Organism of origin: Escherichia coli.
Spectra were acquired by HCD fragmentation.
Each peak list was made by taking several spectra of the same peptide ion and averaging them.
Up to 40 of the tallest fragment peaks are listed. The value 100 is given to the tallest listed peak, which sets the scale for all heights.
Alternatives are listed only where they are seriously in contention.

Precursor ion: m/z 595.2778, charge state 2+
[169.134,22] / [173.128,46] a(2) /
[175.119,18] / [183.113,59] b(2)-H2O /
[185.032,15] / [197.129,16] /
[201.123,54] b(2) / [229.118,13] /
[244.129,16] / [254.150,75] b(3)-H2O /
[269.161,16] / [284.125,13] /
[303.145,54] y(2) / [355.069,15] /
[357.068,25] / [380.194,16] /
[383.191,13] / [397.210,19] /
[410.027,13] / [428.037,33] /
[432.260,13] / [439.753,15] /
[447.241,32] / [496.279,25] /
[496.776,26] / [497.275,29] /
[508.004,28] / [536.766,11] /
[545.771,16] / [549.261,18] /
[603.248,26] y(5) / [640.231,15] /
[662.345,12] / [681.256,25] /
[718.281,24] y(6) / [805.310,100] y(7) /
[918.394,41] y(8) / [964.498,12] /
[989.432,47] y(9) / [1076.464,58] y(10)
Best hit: ISALSDNGEHF [99%]
Modifications: none | Bonds covered: 7 of 10 | Taxon: Escherichia coli